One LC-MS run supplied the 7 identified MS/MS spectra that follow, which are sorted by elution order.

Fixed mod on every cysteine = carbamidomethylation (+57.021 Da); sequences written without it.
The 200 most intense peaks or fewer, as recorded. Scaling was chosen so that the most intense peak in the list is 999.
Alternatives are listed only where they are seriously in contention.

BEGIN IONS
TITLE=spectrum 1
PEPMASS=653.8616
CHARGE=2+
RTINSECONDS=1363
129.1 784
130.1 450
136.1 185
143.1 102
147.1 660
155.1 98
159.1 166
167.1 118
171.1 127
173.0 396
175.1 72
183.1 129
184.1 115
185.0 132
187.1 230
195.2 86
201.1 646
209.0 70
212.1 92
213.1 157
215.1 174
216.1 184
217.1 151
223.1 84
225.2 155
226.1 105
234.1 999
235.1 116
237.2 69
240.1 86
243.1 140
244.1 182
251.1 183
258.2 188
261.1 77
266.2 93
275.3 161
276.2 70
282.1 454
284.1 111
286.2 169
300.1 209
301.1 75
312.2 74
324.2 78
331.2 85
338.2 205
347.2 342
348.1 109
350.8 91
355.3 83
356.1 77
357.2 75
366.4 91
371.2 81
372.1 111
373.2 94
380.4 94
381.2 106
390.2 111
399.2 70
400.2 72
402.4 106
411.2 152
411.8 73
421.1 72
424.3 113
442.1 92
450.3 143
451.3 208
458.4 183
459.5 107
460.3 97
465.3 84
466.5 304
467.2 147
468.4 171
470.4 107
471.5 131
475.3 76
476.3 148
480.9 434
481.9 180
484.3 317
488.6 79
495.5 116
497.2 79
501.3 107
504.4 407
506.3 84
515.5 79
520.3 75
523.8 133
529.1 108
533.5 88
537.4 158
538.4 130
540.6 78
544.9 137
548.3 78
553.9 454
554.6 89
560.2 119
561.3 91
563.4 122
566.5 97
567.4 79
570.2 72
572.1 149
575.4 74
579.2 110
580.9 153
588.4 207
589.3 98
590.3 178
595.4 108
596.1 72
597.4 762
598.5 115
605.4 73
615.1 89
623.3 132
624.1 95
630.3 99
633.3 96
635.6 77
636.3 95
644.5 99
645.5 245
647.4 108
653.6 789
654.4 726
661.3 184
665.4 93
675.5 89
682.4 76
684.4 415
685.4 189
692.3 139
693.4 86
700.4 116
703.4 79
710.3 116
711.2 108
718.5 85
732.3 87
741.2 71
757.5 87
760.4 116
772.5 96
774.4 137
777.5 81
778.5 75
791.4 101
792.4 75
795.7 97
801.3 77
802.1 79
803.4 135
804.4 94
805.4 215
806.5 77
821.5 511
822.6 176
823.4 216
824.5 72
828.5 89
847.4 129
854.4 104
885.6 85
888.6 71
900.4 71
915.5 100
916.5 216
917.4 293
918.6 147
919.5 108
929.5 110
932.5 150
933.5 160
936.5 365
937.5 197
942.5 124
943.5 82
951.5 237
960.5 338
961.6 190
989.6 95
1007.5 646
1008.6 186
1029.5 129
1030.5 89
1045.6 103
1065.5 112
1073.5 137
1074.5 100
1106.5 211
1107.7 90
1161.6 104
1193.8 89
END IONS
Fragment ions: y1 +K (147.1), y2 +S (234.1), y3 +L (347.2), y4 +H (484.3), y6 +SL (684.4), y7 +H (821.5), y8 +D (936.5), y9 +A (1007.5), y9++ (504.4), y10 +V (1106.5), y10++ (553.9), b2 +LS (201.1), b3 +V (300.1), b4 +A (371.2), b6 +DH (623.3), b7 +S (710.3), b8 +L (823.4), b9 +H (960.5), b9++ (480.9), b10 +L (1073.5), y1-H2O (129.1), y2-H2O (216.1), y4-NH3 (467.2), b3-H2O (282.1), b6-H2O (605.4), b7-H2O (692.3), b8-H2O (805.4), b9-H2O (942.5), a2 (173.0), a7 (682.4), y5 or y11++ (597.4), y6 isotope (685.4), b8-H2O isotope (806.5), y7 isotope (822.6), b8 isotope (824.5), y8 isotope (937.5), b9-H2O isotope (943.5), b9 isotope (961.6), y9 isotope (1008.6), b10 isotope (1074.5), y10 isotope (1107.7)
Candidate sequences: {"LSVADHSLHLSK": "99%"}
Formula: C57H95N17O18; Calculated mass: 1305.7041 Da; Precursor mass error: +3.5 ppm; Share of listed intensity explained: 38%; From protein: thioredoxin-dependent peroxiredoxin (PRDX4, A0A0B8RTC3); Organism: Sus scrofa

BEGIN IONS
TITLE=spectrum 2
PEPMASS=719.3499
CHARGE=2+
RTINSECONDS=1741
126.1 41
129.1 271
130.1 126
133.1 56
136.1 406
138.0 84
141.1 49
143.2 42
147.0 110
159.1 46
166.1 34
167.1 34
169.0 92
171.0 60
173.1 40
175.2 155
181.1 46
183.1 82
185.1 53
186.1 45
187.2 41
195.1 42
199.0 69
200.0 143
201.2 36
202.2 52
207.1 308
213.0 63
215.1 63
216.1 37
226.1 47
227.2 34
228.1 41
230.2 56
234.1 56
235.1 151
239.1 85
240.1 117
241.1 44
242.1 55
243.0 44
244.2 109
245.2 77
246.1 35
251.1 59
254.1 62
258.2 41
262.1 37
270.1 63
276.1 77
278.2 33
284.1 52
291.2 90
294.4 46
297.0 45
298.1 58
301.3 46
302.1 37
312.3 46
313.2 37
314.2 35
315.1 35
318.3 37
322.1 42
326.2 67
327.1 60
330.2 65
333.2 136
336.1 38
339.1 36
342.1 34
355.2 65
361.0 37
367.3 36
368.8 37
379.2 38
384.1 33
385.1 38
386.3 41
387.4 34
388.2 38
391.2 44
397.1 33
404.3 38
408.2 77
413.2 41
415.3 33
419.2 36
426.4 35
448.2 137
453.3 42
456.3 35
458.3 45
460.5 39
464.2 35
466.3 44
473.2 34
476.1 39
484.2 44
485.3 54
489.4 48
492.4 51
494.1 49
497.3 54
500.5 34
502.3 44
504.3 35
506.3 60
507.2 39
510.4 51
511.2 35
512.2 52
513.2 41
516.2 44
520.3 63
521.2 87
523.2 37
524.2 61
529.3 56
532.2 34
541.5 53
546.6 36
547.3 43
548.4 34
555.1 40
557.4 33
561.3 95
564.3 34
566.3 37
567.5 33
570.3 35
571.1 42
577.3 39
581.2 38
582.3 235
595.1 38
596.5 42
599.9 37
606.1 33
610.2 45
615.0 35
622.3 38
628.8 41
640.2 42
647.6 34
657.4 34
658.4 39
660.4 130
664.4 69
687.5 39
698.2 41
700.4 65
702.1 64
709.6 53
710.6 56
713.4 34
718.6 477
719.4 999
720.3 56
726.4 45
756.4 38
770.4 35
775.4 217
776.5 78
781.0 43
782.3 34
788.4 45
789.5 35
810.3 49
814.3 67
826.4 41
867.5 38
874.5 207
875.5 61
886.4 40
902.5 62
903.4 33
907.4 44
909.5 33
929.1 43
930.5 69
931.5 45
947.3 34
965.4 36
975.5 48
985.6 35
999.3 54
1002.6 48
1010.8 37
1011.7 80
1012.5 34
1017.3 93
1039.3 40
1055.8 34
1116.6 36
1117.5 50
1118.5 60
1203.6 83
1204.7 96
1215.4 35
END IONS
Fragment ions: y2 +EK (276.1), y3 +G (333.2), y4 +D (448.2), y5 +L (561.3), y6 +V (660.4), y7 +D (775.4), y8 +V (874.5), y10 +NQ (1116.6), y11 +S (1203.6), b2 +AY (235.1), b3 +S (322.1), b5 +NQ (564.3), y1-H2O (129.1), b4-NH3 (419.2), a2 (207.1), a4 (408.2), precursor-H2O++ (710.6), imm. Y (136.1), y7 isotope (776.5), y8 isotope (875.5)
Candidate sequences: {"AYSNQVDVLDGEK": "99%"}
Formula: C61H96N16O24; Calculated mass: 1436.6783 Da; Precursor mass error: +4.8 ppm; Share of listed intensity explained: 20%

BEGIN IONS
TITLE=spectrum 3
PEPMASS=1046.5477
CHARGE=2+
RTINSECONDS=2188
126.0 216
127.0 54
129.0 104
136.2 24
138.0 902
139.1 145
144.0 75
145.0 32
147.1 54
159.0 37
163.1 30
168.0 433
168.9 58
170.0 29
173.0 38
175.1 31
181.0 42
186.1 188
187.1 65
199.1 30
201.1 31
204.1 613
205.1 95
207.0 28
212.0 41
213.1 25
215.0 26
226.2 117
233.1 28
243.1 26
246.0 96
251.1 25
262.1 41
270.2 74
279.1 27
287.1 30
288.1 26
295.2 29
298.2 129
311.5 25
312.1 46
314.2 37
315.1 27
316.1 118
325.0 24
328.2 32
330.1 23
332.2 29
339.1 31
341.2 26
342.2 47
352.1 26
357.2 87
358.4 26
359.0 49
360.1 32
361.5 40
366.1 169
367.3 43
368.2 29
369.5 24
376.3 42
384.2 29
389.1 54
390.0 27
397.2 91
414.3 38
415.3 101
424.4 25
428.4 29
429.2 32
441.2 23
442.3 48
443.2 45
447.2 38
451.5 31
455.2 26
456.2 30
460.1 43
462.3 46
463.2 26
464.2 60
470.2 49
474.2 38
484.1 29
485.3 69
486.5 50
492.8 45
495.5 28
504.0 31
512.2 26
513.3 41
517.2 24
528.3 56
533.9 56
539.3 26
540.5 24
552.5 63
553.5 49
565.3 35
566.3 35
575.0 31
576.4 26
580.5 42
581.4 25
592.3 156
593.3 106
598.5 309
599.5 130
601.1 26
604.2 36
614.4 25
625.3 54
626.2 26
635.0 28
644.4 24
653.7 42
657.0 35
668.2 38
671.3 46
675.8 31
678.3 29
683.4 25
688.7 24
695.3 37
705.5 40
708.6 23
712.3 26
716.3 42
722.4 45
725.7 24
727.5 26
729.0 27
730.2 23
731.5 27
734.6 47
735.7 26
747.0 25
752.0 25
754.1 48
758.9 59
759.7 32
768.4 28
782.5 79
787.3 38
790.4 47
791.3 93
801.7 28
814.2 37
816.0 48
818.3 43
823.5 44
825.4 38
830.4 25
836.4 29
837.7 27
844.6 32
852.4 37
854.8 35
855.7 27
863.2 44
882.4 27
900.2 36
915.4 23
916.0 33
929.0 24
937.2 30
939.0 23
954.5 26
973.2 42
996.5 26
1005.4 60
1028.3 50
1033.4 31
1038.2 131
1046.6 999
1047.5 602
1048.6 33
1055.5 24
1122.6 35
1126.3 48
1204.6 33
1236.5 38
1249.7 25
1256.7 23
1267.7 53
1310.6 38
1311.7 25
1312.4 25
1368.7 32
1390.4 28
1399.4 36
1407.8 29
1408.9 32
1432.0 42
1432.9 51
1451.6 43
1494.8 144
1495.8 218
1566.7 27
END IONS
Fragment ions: y1 +K (147.1), y2 +V (246.0), y4 +SE (462.3), y5 +Y (625.3), y7 +TV (825.4), y8 +E (954.5), y14 (1494.8), b2 +KP (226.2), b4 +TS (414.3), b5 +A (485.3), b6 +L (598.5), b8 +PS (782.5), b13 (1267.7), b14 +T (1368.7), y1-H2O (129.0), y3-H2O (357.2), b4-NH3 (397.2), b6-H2O (580.5), b13-H2O (1249.7), imm. Y (136.2), y3-H2O isotope (358.4), b6 isotope (599.5), y5 isotope (626.2)
Candidate sequences: {"KPTSALPSPSATETVYSEVK": "99%"}
Formula: C92H150N22O33; Calculated mass: 2091.0736 Da; Precursor mass error: +3.5 ppm; Share of listed intensity explained: 13%

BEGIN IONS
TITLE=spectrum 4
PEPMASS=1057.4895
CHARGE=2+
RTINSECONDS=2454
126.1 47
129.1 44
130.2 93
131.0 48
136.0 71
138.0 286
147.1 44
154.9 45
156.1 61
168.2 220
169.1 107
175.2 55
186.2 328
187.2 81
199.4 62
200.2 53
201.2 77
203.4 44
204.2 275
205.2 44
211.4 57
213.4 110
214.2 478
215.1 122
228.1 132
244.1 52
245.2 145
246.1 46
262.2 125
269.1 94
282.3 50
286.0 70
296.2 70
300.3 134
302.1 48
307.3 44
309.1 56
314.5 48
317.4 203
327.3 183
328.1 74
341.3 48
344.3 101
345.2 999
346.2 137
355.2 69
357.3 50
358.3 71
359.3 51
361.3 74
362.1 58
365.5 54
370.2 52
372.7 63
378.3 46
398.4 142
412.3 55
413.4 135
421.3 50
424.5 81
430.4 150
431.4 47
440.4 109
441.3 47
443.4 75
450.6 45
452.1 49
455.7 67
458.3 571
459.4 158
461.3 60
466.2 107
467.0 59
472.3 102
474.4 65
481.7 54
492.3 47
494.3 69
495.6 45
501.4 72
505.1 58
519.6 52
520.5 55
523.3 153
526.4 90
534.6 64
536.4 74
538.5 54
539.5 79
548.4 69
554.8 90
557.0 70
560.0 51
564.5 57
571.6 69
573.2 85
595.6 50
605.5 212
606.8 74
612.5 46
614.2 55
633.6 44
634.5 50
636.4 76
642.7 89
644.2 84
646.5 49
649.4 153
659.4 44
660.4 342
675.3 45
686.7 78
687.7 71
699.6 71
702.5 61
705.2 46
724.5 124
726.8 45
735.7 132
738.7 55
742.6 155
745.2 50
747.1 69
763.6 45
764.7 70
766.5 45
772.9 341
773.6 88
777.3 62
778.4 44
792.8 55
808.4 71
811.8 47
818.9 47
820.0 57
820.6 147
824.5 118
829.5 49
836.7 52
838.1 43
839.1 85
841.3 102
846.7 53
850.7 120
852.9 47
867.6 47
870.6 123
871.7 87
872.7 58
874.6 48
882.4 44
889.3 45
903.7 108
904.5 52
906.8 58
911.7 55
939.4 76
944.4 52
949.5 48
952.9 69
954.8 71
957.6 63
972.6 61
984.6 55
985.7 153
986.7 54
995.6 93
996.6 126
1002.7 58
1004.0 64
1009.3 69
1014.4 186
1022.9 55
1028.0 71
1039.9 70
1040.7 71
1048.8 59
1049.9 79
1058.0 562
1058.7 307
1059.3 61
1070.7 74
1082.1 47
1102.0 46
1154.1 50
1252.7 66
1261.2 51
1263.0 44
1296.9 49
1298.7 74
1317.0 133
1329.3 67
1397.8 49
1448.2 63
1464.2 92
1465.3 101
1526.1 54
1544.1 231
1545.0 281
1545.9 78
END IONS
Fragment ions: y1 +K (147.1), y5 (605.5), y6 +H (742.6), y8 +GA (870.6), y9 +D (985.7), b2 +NV (214.2), b3 +M (345.2), b4 +L (458.3), y1-NH3 (130.2), b3-H2O (327.3), b4-H2O (440.4), b10-H2O (996.6), a2 (186.2), a3 (317.4), a4 (430.4), b4 isotope (459.4), y8 isotope (871.7)
Candidate sequences: {"NVMLLPMGSADDGAHSQNEK": "90%"}
Formula: C86H140N26O32S2; Calculated mass: 2112.9568 Da; Precursor mass error: +3.6 ppm; Share of listed intensity explained: 22%

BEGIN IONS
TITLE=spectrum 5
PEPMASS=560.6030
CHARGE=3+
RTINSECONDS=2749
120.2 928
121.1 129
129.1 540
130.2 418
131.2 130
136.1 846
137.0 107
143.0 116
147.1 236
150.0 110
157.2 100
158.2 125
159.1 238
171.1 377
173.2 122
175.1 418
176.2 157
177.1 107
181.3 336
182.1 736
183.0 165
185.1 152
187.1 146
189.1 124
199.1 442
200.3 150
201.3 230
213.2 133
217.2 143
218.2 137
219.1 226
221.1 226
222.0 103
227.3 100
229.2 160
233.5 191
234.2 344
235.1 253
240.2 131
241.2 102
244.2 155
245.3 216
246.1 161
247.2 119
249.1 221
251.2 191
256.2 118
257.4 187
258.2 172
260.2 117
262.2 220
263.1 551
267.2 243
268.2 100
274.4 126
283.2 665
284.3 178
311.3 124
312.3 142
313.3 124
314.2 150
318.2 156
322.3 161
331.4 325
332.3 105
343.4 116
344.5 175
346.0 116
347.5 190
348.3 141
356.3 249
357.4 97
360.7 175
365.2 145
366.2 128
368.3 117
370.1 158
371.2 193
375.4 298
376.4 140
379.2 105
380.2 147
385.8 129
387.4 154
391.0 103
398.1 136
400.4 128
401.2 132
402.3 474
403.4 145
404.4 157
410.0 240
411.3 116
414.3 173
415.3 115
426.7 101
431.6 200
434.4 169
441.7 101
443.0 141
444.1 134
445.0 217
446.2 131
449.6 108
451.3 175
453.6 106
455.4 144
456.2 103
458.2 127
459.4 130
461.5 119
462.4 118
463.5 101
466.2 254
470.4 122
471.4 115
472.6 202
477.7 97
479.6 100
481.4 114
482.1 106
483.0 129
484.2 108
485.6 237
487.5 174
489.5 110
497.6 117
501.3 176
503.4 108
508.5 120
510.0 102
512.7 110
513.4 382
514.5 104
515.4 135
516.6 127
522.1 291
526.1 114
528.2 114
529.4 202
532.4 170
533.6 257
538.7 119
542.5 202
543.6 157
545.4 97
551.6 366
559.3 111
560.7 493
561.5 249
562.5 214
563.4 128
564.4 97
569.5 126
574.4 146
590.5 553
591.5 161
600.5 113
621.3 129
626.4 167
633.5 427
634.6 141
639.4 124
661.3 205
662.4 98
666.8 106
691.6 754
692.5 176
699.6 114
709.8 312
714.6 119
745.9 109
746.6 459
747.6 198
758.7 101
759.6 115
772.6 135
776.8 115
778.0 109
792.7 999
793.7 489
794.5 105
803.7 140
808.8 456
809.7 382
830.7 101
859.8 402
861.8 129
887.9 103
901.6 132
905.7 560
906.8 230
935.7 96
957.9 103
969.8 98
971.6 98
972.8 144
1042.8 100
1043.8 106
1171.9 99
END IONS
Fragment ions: y1 +R (175.1), y2 +V (274.4), y3 +G (331.4), y4 +A (402.3), y6 +GM (590.5), y7 +T (691.6), y8 +T (792.7), y9 +L (905.7), y9++ (453.6), y10 +H (1042.8), y10++ (522.1), y11 +E (1171.9), y13++ +FV (709.8), b2 +DM(+15.99) (263.1), imm. F (120.2), y4 isotope (403.4), y6 isotope (591.5), y7 isotope (692.5), y8 isotope (793.7), y9 isotope (906.8)
Candidate sequences: {"DM(+15.99)FVEHLTTGMAGVR": "99%"}
Formula: C71H114N20O23S2; Calculated mass: 1678.7807 Da; Precursor mass error: +3.8 ppm; Share of listed intensity explained: 20%; From protein: Epididymis-specific alpha-mannosidase (MAN2B2, Q28949); Organism: Sus scrofa

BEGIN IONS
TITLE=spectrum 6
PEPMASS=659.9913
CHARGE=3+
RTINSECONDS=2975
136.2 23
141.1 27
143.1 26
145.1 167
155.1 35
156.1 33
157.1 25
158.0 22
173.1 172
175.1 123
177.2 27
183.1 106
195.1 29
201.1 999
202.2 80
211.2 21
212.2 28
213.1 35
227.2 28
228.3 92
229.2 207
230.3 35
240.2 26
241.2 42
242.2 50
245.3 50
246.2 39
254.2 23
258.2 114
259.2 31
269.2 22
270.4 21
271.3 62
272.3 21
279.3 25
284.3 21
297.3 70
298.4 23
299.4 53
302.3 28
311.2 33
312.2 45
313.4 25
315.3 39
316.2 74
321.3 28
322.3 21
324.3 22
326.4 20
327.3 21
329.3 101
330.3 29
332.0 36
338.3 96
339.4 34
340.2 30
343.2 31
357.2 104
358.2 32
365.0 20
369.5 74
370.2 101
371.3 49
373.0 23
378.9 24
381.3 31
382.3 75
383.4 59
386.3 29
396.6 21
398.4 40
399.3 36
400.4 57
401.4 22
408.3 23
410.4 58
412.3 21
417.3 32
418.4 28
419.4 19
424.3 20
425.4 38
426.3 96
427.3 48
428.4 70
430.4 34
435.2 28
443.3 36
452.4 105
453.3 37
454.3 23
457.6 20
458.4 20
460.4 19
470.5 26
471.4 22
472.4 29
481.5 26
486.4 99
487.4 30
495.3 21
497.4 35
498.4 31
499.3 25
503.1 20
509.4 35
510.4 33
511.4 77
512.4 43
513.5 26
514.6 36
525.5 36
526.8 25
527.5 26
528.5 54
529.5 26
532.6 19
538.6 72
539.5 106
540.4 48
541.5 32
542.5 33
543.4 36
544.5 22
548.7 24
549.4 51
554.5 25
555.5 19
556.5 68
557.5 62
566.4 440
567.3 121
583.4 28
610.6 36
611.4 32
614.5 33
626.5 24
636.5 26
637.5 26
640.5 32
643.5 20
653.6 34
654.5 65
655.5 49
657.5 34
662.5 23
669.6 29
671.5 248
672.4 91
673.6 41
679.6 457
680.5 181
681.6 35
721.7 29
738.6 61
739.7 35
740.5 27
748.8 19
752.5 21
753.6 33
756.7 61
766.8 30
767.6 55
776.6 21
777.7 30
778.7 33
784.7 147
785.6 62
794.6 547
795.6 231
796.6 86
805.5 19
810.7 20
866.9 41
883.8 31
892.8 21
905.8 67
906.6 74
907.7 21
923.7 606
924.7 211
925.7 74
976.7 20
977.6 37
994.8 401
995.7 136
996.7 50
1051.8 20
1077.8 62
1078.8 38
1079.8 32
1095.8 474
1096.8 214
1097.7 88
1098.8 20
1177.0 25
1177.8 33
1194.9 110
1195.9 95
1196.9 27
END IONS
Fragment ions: y1 +R (175.1), y2 +Y (338.3), y3 +N (452.4), y4 +N (566.4), y5 +L (679.6), y6 +D (794.6), y7 +E (923.7), y8 +A (994.8), y9 +T (1095.8), y10 +V (1194.9), b2 +DI (229.2), b3 +Q (357.2), b4 +E (486.4), b6 +AG (614.5), b7 +G (671.5), b8 +I (784.7), b9 +V (883.8), a2 (201.1), a3 (329.3), b5-H2O or y9-H2O++ (539.5), b3 isotope (358.2), y3 isotope (453.3), b4 isotope (487.4), y4 isotope (567.3), b7 isotope (672.4), y5 isotope (680.5), b8 isotope (785.6), y6 isotope (795.6), y7 isotope (924.7), y8 isotope (995.7), y9 isotope (1096.8), y10 isotope (1195.9)
Candidate sequences: {"DIQEAGGIVTAEDLNNYR": "99%"}
Formula: C83H132N24O32; Calculated mass: 1976.9439 Da; Precursor mass error: +4.1 ppm; Share of listed intensity explained: 51%

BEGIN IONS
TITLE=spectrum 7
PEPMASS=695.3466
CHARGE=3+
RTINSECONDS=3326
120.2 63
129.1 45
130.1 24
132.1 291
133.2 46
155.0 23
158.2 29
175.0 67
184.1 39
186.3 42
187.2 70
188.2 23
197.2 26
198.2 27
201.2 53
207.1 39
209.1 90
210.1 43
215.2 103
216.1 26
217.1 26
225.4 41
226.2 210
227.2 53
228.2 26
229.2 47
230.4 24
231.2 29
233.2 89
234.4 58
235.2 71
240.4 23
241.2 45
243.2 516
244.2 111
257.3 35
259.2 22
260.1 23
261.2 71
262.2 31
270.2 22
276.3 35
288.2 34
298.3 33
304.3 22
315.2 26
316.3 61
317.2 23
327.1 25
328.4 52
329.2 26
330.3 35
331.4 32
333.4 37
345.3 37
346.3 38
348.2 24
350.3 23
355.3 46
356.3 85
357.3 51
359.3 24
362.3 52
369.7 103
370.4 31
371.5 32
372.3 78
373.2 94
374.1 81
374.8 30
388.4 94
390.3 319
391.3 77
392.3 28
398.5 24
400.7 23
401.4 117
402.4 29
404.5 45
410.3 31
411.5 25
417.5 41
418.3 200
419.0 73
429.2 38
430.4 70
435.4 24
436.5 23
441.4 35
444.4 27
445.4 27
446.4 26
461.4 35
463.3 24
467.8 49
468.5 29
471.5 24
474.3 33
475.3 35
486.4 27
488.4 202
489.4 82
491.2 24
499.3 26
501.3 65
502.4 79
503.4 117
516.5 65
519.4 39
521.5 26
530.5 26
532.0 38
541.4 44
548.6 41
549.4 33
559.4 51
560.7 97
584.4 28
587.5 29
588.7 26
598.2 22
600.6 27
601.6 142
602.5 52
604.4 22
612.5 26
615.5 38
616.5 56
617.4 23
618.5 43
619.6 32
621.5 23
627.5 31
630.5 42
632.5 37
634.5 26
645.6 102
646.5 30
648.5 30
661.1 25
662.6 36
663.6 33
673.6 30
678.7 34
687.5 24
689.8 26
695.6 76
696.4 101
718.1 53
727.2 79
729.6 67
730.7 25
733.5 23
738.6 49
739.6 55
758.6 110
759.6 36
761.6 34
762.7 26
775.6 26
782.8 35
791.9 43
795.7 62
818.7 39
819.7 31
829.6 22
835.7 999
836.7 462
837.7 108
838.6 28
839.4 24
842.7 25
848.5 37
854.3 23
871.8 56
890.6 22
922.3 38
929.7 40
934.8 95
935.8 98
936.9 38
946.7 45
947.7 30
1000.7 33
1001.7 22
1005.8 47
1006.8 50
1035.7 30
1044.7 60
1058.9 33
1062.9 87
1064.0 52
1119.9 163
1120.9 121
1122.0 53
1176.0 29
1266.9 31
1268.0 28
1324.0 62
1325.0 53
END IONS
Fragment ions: y2 +ER (304.3), y3 +P (401.4), y4 +S (488.4), y5 +L (601.6), y6 +H (738.6), y7 +P (835.7), y7++ (418.3), y8 +V (934.8), y10 +GA (1062.9), y11 +G (1119.9), y11++ (560.7), b2 +NQ (243.2), b3 +F (390.3), b5 +LE (632.5), b2-NH3 (226.2), b3-NH3 (373.2), a2 (215.2), b4 or y9++ (503.4), imm. F (120.2), b3 isotope (391.3), y3 isotope (402.4), y4 isotope (489.4), y5 isotope (602.5), y7 isotope (836.7), y10 isotope (1064.0), y11 isotope (1120.9)
Candidate sequences: {"NQFLEEGFGGAVPHLSPER": "99%"}
Formula: C93H138N26O29; Calculated mass: 2083.0123 Da; Precursor mass error: +2.7 ppm; Share of listed intensity explained: 38%; From protein: Metalloreductase STEAP2 isoform X1 (STEAP2, F1S336); Organism: Sus scrofa

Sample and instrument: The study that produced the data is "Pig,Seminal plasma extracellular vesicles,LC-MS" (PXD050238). Derived from Sus scrofa domesticus. The sample: strain: Yorkshire; material: seminal plasma extracellular vesicles; extract: ultracentrifugation-isolated vesicles, urea lysis, FASP trypsin digest. Peptides were generated by digestion with trypsin. Instrument: Orbitrap Fusion, HCD. Fragment masses are of low resolution, good to about 0.5 m/z.